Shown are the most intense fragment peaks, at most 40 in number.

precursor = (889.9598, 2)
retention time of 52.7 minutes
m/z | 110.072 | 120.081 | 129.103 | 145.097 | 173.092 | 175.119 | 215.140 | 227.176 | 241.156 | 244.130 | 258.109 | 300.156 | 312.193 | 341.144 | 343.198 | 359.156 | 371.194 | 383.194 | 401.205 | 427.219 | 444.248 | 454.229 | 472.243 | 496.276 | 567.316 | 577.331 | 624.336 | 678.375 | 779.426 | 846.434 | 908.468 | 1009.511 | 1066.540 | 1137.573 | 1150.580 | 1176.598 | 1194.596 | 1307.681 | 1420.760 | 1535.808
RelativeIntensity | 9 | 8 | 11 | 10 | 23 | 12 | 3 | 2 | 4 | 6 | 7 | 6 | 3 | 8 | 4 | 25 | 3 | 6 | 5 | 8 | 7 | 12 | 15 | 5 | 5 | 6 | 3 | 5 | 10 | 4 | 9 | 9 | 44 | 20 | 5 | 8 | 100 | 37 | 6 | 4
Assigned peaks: 175.119 is y1, 577.331 is y5, 678.375 is y6, 779.426 is y7, 908.468 is y8, 1009.511 is y9, 1066.540 is y10, 1137.573 is y11, 1194.596 is y12, 1307.681 is y13, 1420.760 is y14, 1535.808 is y15, 173.092 is b2, 244.130 is b3, 359.156 is b4, 472.243 is b5, 1176.598 is y12-H2O, 341.144 is b4-H2O, 454.229 is b5-H2O, 567.316 is b6-H2O, 624.336 is b7-H2O, 145.097 is a2, 444.248 is a5, 215.140 is TL internal, 227.176 is LL internal, 258.109 is AAD internal, 300.156 is ADL internal, 371.194 is AADL internal
Sequence: TAADLLGAGTETTSTTLR
Certainty: near certain
Molecular formula: C73H127N21O30; Calculated mass: 1777.9058 Da; Mass error: -0.4 ppm; Matched intensity: 85%; Bond coverage: 13 of 17; Protein match: Cytochrome P450 2C19 (CYP2C19, P33261); Protein positions: 290-307; Order not shown by the fragments: T1-A2, S14-L17

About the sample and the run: The sample originates from Homo sapiens. The sample: material: liver tissue; method: LC-MS/MS, Q Exactive HF. Fragmentation: HCD.